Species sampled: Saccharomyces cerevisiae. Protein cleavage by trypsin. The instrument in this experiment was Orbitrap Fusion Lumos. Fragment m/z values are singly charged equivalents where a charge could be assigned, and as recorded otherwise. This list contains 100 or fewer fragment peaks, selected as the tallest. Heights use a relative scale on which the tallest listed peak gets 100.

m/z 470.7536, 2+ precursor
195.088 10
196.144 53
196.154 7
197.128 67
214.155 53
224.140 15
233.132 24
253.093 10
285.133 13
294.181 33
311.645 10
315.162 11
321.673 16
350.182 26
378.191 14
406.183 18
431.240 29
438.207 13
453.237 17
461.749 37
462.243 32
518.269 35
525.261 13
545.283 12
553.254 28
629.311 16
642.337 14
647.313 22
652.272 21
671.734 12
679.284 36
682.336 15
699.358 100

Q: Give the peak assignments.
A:
ion	m/z
a(2)+	214.155
b(2)-H2O+	224.140
int(HF)	285.133
y(2)+	294.181
b(6)-H2O++	315.162
y(5)++	321.673
y(6)++	350.182
int(GPNH)	406.183
y(3)+	431.240
precursor-H2O++	461.749
precursor-NH3++	462.243
y(4)+	545.283
b(6)-H2O+	629.311
y(5)+	642.337
y(6)-NH3+	682.336
y(6)+	699.358

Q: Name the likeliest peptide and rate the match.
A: QIGPNHFK 0.99